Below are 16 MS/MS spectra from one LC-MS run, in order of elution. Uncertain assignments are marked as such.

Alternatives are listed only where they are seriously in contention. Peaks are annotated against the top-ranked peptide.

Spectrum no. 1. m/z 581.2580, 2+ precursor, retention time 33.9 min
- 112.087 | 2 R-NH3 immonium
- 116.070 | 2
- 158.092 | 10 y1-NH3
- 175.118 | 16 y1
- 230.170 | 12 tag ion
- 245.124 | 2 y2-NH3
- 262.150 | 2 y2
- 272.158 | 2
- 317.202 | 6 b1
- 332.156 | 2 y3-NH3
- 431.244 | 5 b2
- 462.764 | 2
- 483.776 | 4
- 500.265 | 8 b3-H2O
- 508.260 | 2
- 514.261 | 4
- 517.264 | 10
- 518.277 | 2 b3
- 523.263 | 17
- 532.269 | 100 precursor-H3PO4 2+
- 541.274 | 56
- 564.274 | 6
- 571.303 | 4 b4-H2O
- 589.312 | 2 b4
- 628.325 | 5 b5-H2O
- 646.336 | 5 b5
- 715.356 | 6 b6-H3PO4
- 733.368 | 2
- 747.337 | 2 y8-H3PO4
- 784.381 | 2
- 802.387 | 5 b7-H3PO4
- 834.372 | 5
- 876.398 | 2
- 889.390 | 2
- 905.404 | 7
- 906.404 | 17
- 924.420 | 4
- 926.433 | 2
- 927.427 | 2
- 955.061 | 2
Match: [TMT6plex]-SNSAGS[Phospho]SSR
Posterior probability: 40%
Other contenders: [TMT6plex]-SNS[Phospho]AGSSSR (prob. 35%); [TMT6plex]-SNSAGSS[Phospho]SR (prob. 25%)

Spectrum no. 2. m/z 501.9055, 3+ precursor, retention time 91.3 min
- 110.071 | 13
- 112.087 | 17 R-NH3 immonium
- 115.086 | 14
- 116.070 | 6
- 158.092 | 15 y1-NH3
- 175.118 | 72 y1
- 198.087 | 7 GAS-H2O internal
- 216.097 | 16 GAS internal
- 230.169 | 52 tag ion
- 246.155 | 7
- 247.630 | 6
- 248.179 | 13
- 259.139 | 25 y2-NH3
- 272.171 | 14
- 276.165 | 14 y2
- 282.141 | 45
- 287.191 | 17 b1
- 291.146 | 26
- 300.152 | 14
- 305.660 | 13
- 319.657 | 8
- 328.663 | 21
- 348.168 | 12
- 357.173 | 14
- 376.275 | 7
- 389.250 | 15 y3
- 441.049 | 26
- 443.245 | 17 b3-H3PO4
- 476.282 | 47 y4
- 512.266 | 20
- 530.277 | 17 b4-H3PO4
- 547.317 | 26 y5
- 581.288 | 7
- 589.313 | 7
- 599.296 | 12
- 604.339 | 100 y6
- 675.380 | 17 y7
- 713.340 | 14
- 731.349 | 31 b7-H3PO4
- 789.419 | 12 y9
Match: [TMT6plex]-GSS[Phospho]SSGGAGASLTR
Posterior probability: 40%
Other contenders: [TMT6plex]-GS[Phospho]SSSGGAGASLTR (prob. 30%); [TMT6plex]-GSSSS[Phospho]GGAGASLTR (prob. 15%); [TMT6plex]-GSSS[Phospho]SGGAGASLTR (prob. 10%)

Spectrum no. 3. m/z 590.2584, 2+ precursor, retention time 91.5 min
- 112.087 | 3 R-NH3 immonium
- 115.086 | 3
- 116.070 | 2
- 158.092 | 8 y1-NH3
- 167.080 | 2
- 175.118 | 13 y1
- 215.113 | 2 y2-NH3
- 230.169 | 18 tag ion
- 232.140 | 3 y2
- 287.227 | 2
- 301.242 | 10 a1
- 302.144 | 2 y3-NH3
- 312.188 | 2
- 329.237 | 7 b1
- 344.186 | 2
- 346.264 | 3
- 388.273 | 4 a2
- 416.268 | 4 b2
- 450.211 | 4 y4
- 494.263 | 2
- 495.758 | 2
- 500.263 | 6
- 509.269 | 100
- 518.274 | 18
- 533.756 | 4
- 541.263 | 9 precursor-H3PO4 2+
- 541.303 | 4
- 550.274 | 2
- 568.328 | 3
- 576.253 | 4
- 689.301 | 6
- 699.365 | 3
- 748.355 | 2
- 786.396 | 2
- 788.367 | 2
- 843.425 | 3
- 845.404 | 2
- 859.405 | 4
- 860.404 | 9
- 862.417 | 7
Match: [TMT6plex]-VSM[Oxidation]S[Phospho]MSGR
Posterior probability: 90%
Error: -0.5 ppm
Matched intensity: 30%
Bonds covered: 5 of 7
Stretches of unproven order: M3-S4, M5-S6

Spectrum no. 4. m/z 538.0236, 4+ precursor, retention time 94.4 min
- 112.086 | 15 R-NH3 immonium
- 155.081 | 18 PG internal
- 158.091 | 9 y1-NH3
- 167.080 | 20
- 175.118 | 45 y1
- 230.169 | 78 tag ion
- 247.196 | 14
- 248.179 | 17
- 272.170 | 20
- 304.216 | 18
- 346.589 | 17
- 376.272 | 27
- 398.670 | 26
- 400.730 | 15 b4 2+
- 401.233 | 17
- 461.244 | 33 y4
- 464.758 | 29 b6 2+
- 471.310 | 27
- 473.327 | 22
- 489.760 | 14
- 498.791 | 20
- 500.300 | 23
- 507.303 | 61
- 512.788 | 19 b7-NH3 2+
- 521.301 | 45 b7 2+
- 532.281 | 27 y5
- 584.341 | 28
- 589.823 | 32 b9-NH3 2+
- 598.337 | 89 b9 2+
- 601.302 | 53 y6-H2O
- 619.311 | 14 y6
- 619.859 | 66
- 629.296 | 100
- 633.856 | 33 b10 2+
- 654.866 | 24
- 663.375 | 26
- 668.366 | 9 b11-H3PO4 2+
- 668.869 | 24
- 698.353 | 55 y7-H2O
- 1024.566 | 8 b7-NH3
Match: [TMT6plex]-RREEAGLPGAS[Phospho]PSATNAR
Posterior probability: 70%
Other contenders: [TMT6plex]-RREEAGLPGASPS[Phospho]ATNAR (prob. 25%)

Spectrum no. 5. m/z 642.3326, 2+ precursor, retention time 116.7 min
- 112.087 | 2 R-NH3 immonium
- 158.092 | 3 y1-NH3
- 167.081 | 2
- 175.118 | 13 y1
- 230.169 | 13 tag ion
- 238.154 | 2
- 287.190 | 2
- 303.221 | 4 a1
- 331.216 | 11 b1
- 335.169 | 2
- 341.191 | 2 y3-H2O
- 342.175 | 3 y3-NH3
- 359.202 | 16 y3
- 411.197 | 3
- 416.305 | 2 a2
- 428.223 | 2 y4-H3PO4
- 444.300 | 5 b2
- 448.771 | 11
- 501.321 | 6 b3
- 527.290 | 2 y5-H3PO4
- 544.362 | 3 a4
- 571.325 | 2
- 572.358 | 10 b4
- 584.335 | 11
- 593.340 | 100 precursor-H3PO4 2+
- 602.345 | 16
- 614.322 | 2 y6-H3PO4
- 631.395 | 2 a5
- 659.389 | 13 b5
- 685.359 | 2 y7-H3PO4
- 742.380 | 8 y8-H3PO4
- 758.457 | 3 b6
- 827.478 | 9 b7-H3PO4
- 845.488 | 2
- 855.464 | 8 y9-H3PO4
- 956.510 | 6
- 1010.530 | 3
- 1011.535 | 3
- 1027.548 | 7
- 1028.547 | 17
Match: [TMT6plex]-TLGASVS[Phospho]PSR
Posterior probability: 98%
Error: +1.7 ppm
Matched intensity: 73%
Bonds covered: 8 of 9
Stretches of unproven order: P8-S9

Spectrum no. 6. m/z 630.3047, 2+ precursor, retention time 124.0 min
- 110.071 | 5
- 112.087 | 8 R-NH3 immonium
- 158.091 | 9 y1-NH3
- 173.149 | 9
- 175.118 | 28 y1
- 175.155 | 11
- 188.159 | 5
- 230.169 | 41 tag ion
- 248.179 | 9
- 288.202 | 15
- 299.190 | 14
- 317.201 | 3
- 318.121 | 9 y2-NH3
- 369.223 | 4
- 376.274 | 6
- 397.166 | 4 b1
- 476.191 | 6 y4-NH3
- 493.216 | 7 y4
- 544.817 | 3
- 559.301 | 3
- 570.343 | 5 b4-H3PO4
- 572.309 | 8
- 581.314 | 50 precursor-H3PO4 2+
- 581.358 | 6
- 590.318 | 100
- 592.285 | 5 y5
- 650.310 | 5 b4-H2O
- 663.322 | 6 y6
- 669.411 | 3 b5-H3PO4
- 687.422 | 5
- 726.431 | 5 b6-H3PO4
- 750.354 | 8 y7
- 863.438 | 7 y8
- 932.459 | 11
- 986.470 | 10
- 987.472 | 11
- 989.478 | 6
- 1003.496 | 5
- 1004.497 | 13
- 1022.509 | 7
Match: [TMT6plex]-S[Phospho]LSAVGTC[Carbamidomethyl]R
Posterior probability: 99%
Error: +0.4 ppm
Matched intensity: 44%
Bonds covered: 6 of 8
Stretches of unproven order: G6-C8

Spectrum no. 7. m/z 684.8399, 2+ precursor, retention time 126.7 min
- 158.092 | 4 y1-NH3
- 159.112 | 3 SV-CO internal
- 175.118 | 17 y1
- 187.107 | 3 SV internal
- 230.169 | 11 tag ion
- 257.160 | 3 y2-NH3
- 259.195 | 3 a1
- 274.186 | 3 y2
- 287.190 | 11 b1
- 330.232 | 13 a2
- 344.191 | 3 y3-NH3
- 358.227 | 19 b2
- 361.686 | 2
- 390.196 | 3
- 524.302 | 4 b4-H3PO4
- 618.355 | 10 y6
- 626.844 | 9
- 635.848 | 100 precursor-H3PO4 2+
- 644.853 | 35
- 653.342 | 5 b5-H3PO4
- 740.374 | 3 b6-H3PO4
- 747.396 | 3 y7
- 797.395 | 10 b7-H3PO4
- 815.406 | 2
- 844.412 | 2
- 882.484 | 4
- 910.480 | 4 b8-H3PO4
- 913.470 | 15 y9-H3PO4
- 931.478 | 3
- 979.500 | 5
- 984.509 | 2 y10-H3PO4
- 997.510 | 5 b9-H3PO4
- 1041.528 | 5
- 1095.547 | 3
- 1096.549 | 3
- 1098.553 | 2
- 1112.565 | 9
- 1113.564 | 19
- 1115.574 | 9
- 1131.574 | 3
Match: [TMT6plex]-GAPS[Phospho]ESGLSVR
Posterior probability: 99%
Error: +0.3 ppm
Matched intensity: 68%
Bonds covered: 6 of 10
Stretches of unproven order: P3-S4, S6-S9

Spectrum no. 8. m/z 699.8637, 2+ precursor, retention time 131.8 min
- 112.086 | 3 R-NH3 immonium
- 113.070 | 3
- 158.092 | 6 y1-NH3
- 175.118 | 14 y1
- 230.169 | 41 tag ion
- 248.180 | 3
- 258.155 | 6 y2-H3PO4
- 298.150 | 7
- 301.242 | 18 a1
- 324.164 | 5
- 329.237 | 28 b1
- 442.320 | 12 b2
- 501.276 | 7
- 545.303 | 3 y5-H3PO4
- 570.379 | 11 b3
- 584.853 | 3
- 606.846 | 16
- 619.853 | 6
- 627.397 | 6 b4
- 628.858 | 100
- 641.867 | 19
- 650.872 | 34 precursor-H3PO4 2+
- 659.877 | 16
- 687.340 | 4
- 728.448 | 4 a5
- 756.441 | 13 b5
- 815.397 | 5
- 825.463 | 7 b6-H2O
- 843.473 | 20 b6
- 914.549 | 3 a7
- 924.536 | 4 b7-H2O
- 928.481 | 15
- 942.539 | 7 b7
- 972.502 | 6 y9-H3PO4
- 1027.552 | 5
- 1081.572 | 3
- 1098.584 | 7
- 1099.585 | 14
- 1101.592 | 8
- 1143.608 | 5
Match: [TMT6plex]-VLQGESVTT[Phospho]R
Posterior probability: 95%
Error: +0.7 ppm
Matched intensity: 49%
Bonds covered: 8 of 9
Stretches of unproven order: T8-T9

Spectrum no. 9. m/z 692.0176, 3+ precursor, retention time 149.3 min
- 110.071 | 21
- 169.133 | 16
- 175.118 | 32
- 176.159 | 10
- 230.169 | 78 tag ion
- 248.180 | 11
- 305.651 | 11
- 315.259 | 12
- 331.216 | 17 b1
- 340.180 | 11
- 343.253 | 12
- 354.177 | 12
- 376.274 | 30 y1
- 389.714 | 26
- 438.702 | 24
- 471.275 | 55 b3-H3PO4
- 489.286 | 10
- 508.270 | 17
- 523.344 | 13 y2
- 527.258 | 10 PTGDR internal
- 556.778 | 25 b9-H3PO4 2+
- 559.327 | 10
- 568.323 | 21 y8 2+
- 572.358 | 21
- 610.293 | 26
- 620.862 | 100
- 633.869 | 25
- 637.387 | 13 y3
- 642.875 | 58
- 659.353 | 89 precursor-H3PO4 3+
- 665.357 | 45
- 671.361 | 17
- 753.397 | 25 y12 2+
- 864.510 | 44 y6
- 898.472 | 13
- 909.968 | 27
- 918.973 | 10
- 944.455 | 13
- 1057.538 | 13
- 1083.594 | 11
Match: [TMT6plex]-TAS[Phospho]PTGDRDGGLNFK[TMT6plex]
Posterior probability: 90%
Other contenders: [TMT6plex]-TASPT[Phospho]GDRDGGLNFK[TMT6plex] (prob. 5%)
Error: +0.6 ppm
Matched intensity: 40%
Bonds covered: 7 of 14
Stretches of unproven order: A2-S3, P4-D7, R8-D9, G10-L12

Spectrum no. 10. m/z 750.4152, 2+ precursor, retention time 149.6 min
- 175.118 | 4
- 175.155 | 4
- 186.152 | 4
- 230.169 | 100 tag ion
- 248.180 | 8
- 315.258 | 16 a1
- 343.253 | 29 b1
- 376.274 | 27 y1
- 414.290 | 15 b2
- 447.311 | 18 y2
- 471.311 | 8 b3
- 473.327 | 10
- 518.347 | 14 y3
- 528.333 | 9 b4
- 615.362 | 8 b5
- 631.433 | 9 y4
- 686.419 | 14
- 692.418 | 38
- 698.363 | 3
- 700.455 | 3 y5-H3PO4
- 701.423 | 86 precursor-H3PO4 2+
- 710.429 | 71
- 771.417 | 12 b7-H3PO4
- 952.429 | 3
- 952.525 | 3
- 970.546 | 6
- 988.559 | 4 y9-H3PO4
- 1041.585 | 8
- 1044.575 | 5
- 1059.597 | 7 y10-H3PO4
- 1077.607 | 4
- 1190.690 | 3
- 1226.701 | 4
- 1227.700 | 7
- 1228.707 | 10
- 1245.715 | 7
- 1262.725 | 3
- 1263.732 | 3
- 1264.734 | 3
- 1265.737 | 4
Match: [TMT6plex]-LAGGSSS[Phospho]LAAK[TMT6plex]
Posterior probability: 70%
Other contenders: [TMT6plex]-LAGGSS[Phospho]SLAAK[TMT6plex] (prob. 25%)

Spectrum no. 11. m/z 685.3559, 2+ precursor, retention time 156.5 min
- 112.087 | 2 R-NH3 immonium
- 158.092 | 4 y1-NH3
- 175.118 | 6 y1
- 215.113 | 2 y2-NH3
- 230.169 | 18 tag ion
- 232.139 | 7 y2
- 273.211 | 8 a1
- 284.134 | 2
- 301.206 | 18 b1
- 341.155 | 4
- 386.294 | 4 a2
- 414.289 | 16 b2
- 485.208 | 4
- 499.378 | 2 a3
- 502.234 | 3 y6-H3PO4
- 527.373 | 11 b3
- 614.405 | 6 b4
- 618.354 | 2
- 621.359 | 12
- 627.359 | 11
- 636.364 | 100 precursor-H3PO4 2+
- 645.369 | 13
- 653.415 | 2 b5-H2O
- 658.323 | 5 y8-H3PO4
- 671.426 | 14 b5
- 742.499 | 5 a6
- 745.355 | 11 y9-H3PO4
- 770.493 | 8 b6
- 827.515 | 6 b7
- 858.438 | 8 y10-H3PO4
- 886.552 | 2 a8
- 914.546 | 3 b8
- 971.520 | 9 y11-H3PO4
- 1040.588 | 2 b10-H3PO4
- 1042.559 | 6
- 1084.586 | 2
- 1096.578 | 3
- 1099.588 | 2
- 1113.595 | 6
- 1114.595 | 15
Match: [TMT6plex]-ALLSGVGSGS[Phospho]GR
Posterior probability: 95%
Error: +0.5 ppm
Matched intensity: 78%
Bonds covered: 10 of 11
Stretches of unproven order: G9-S10

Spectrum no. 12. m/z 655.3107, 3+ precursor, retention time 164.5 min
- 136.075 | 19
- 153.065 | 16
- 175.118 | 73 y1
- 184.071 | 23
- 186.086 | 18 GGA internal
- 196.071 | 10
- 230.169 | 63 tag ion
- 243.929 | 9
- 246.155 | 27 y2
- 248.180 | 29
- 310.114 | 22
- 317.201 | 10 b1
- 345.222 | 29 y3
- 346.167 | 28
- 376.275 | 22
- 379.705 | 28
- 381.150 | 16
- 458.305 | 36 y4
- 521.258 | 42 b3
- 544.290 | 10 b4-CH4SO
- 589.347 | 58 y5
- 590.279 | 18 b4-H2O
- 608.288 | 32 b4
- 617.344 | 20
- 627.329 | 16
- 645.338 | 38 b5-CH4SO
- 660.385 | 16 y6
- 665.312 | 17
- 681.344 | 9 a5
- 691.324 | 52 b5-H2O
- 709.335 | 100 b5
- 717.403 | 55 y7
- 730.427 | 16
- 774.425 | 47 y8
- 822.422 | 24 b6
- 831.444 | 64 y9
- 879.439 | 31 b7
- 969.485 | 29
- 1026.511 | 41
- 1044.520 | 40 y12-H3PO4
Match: [TMT6plex]-SM[Oxidation]GSTLGSS[Phospho]GGGAMLVAR
Posterior probability: 60%
Other contenders: [TMT6plex]-SM[Oxidation]GSTLGS[Phospho]SGGGAMLVAR (prob. 35%)

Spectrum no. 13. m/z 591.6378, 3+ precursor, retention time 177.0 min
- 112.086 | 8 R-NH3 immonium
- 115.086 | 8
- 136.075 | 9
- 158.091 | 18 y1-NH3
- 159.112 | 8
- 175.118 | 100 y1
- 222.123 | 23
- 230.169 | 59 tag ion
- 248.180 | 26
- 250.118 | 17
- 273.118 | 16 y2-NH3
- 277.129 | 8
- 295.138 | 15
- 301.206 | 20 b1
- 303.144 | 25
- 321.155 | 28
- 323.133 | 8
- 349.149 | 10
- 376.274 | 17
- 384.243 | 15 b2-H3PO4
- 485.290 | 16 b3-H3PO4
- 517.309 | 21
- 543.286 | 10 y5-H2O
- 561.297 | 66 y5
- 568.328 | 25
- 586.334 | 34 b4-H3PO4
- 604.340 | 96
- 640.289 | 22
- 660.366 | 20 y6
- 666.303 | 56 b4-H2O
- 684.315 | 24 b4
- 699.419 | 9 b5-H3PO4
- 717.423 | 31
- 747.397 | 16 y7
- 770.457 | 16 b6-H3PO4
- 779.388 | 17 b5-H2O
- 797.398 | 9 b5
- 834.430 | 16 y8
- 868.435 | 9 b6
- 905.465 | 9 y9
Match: [TMT6plex]-AT[Phospho]TTLAASSVGTLDR
Posterior probability: 95%
Error: -0.2 ppm
Matched intensity: 59%
Bonds covered: 9 of 14
Stretches of unproven order: T2-T4, G11-D14

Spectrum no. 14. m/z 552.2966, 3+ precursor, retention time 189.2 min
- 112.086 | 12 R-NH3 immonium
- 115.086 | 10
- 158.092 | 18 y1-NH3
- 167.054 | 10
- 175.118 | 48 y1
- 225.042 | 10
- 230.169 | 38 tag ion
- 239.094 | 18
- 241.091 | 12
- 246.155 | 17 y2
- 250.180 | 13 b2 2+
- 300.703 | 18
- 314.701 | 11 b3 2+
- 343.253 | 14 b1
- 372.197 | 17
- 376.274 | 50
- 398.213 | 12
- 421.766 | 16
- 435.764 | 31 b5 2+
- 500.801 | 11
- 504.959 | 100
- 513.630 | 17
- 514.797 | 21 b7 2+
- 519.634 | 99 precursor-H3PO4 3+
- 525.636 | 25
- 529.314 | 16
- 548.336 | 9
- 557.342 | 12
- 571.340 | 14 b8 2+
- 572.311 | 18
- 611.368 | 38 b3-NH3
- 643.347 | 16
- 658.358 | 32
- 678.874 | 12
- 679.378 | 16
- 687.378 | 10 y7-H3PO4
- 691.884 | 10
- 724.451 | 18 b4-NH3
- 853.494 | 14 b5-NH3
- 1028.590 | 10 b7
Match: [TMT6plex]-IRELEASLT[Phospho]SAR
Posterior probability: 70%
Other contenders: [TMT6plex]-IRELEASLTS[Phospho]AR (prob. 25%)

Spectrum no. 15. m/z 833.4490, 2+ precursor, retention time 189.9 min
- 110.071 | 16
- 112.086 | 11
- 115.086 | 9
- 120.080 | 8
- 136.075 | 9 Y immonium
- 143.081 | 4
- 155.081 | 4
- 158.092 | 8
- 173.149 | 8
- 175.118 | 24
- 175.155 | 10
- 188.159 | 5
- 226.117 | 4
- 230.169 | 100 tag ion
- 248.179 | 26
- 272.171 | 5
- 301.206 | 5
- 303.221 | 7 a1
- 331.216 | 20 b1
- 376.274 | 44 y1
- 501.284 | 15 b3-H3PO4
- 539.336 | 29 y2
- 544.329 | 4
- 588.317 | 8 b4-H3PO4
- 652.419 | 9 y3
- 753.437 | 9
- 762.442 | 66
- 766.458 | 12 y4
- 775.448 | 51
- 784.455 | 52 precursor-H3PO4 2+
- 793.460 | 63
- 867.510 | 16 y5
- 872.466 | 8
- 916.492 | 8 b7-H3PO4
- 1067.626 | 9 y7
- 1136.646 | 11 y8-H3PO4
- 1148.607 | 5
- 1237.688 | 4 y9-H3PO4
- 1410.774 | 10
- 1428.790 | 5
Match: [TMT6plex]-TTS[Phospho]SLTNIYK[TMT6plex]
Posterior probability: 80%
Other contenders: [TMT6plex]-TT[Phospho]SSLTNIYK[TMT6plex] (prob. 15%)

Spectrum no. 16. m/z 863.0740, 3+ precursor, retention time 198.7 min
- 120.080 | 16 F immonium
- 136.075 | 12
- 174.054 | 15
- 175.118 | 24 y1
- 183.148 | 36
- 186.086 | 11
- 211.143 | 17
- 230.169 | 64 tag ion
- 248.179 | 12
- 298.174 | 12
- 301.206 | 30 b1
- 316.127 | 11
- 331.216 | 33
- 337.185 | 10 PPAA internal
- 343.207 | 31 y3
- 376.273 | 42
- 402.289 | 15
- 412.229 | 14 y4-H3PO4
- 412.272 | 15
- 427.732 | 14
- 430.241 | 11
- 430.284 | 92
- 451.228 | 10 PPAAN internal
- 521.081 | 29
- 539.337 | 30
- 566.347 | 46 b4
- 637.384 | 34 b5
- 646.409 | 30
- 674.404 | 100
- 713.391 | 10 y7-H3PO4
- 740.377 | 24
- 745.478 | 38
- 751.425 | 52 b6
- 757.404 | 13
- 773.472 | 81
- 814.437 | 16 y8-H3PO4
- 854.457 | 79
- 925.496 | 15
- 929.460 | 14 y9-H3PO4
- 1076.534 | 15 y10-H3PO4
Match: [TMT6plex]-APPAANLSGTGSC[Carbamidomethyl]FDTTSLS[Phospho]PAR
Posterior probability: 60%
Other contenders: [TMT6plex]-APPAANLSGTGSC[Carbamidomethyl]FDTT[Phospho]SLSPAR (prob. 15%); [TMT6plex]-APPAANLSGTGSC[Carbamidomethyl]FDTTS[Phospho]LSPAR (prob. 15%)

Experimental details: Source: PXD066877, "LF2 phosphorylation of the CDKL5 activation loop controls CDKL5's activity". Taxon: Chlamydomonas reinhardtii. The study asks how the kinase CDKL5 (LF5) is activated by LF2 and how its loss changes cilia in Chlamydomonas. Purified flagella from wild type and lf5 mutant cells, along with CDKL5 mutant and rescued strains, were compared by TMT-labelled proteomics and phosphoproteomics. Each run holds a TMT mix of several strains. Recorded for this sample: method: TMT 6-plex, Q Exactive Plus. Protease for the digest: trypsin. Fragment ions were generated by HCD.